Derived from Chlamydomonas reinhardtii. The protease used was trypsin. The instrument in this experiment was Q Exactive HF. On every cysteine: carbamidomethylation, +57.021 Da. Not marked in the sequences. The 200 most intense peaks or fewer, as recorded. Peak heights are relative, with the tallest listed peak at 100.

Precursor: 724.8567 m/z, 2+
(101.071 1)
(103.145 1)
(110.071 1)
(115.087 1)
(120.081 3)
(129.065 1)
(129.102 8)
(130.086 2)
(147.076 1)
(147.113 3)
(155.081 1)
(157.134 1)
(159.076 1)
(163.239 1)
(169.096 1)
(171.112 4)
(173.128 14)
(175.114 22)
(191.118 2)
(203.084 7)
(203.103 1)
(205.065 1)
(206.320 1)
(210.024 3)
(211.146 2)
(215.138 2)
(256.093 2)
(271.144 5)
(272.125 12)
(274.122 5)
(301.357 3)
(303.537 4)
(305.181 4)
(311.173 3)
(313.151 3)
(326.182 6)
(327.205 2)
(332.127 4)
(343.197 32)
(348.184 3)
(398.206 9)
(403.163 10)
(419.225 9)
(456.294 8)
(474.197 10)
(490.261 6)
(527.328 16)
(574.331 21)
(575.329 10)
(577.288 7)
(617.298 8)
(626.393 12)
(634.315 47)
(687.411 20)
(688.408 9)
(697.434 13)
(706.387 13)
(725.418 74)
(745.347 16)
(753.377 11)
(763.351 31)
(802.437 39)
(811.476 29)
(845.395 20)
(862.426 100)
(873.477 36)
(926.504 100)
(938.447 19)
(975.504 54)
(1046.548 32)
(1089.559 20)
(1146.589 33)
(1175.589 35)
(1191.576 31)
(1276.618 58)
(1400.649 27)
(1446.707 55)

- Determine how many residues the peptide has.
  The peptide has 15 residues.

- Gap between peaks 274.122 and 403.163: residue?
  The residue matching the gap of 129.041 is glutamate (E), residue mass 129.043.

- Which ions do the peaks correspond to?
  147.113 y1, 305.181 y3, 419.225 y4, 490.261 y5, 577.288 y6, 634.315 y7, 763.351 y8, 862.426 y9, 975.504 y10, 1046.548 y11, 1175.589 y12, 203.084 b2, 274.122 b3, 403.163 b4, 474.197 b5, 129.102 y1-H2O, 130.086 y1-NH3, 745.347 y8-H2O, 845.395 y9-NH3, 272.125 internal AAE

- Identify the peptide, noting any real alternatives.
  MAAEAIVEGSANGTK (confidence 0.99)